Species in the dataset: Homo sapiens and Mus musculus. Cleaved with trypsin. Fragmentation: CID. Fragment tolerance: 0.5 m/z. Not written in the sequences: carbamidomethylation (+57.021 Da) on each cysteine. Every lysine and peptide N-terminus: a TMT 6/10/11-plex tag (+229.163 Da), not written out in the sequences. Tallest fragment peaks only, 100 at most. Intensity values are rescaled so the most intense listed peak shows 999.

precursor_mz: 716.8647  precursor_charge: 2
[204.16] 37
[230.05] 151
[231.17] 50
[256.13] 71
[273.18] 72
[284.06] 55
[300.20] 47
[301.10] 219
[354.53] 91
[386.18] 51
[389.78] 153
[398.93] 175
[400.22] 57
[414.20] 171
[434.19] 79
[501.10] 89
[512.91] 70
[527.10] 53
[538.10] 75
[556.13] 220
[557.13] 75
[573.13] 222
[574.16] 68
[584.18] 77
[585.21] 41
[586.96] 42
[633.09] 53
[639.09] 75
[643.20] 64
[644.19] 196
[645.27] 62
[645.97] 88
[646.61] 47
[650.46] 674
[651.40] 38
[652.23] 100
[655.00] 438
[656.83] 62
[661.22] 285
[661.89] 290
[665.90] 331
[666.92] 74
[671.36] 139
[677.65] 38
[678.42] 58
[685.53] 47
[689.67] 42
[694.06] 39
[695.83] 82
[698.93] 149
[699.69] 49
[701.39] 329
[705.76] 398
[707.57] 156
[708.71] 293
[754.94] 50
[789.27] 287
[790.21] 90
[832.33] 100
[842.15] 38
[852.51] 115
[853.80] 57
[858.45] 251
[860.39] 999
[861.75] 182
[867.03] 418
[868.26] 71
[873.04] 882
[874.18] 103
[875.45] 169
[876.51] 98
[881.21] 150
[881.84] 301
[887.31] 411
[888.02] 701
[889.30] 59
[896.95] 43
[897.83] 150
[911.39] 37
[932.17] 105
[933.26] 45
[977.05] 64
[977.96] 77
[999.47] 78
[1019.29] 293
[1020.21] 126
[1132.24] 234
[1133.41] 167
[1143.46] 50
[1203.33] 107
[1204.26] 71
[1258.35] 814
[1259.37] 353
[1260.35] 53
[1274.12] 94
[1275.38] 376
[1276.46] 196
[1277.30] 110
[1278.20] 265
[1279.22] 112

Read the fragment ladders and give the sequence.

The 2+ precursor at m/z 716.8647 corresponds to a neutral mass of 1431.715 Da.

The y series goes from the C-terminus, and its starting value is water plus a proton (19.018):
y ion 573.13: +554.11 = an unread stretch
y ion 644.19: +71.06 = A
y ion 932.17: +287.98 = a gap (could be C(+57.02) + Q, in either order)
y ion 1019.29: +87.12 = S
Beyond the last y ion, up to the whole peptide (MH+): 413.43 = a gap (could be A + L/I, or P + S, after taking off the terminal +229.16, in either order)

b-ion series, N-terminus onward, starting at 1.007 (a proton):
b1 301.10: +300.09 = A with the terminal +229.16
b2 414.20: +113.10 = L/I
b3 501.10: +86.90 = S
b4 661.22: +160.12 = C(+57.02)
b5 789.27: +128.05 = Q
b6 860.39: +71.12 = A
b8 1143.46: +283.07 = a gap (could be P + W, in either order)
b9 1258.35: +114.89 = D
Between the last b ion and the whole peptide (MH+ - H2O): 156.36 = R

Together the steps give ALSCQA[283.07 Da]DR, with each open stretch written as its mass. L = Leu or Ile.

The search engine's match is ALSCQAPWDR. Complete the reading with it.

- PW: calculated 283.132, observed 283.07
The peptide's calculated mass is 1431.713 Da.

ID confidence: 99%
Annotation: 273.18: a1, 301.10: b1, 386.18: a2, 414.20: b2, 501.10: b3, 556.13: y4-NH3, 557.13: y4-NH3 isotope, 573.13: y4, 574.16: y4 isotope, 643.20: b4-H2O, 644.19: y5, 645.27: y5 isotope, 661.22: b4, 707.57: prec-H2O++, 789.27: b5, 790.21: b5 isotope, 832.33: a6, 860.39: b6, 932.17: y7, 933.26: y7 isotope, 1019.29: y8, 1020.21: y8 isotope, 1143.46: b8, 1258.35: b9, 1259.37: b9 isotope